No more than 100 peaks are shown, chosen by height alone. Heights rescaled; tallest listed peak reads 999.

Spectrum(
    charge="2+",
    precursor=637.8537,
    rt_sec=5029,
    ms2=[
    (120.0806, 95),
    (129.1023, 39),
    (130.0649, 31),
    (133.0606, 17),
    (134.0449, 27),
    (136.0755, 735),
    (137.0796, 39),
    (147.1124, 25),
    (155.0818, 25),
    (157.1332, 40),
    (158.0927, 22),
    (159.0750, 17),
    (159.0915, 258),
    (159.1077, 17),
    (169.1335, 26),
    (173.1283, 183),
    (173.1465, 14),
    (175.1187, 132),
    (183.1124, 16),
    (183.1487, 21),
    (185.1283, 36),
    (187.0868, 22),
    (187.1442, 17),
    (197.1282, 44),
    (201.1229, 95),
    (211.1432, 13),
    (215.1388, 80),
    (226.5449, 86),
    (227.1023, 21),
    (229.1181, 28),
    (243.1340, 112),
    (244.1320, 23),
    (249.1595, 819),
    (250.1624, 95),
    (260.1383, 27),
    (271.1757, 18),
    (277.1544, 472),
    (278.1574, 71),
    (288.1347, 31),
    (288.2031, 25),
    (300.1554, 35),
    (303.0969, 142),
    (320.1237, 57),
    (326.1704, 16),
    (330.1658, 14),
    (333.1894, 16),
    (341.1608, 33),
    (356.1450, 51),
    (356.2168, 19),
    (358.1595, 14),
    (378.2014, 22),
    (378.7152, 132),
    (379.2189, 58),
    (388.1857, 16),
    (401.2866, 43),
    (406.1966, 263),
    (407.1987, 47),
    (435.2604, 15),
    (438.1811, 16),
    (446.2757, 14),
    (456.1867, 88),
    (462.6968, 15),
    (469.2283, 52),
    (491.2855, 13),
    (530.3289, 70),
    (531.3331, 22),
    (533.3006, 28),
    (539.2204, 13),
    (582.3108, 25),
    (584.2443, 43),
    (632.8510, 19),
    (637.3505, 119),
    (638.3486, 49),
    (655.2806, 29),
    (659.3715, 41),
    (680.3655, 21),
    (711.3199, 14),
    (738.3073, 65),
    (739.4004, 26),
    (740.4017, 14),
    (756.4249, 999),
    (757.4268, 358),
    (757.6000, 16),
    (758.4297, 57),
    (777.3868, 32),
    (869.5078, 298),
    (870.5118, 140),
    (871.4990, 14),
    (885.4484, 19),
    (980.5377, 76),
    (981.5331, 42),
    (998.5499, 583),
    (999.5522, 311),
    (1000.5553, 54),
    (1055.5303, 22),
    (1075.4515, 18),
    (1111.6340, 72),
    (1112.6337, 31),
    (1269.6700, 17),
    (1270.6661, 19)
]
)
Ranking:
- YLELPEELIR | 0.99
Modifications: none; Formula: C59H95N13O18; Monoisotopic mass: 1273.6918 Da; Precursor error: +0.8 ppm; Protein match: Glycine--tRNA ligase beta subunit (glyS, H9UCQ5); Residues: 261-270; Taxon: Fervidobacterium pennivorans; Measured neutral mass: 1273.693 Da
Assignments: y1+ at 175.12, y2+ at 288.20, y3+ at 401.29, y4+ at 530.33, y5+ at 659.37, y6+ at 756.42, y6++ at 378.72, y7+ at 869.51, y7++ at 435.26, y8+ at 998.55, y9+ at 1111.63, b2+ at 277.15, b3+ at 406.20, y1-NH3+ at 158.09, y2-NH3+ at 271.18, y6-NH3+ at 739.40, y8-H2O+ at 980.54, b3-H2O+ at 388.19, a2+ at 249.16, a3+ at 378.20, internal LP-CO at 183.15, internal LP at 211.14, internal LE-CO at 215.14, internal PE at 227.10, internal LE at 243.13, internal PEE at 356.15, internal LEL at 356.22, internal ELPE at 469.23, internal PEELI at 582.31, Y immonium at 136.08, Y immonium isotope at 137.08, a2+ isotope at 250.16, b2+ isotope at 278.16, y6++ isotope at 379.22, b3+ isotope at 407.20, y4+ isotope at 531.33, y6-NH3+ isotope at 740.40, y6+ isotope at 757.43, y6+ 2nd isotope at 758.43, y7+ isotope at 870.51, y8-H2O+ isotope at 981.53, y8+ isotope at 999.55, y8+ 2nd isotope at 1000.56, y9+ isotope at 1112.63

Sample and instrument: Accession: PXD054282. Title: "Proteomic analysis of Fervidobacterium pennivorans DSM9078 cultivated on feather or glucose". Species of origin: Fervidobacterium pennivorans DSM 9078. Experimental condition: strain: DSM 9078; genome: CP003260. Digest: trypsin. MS used: Orbitrap Exploris 480.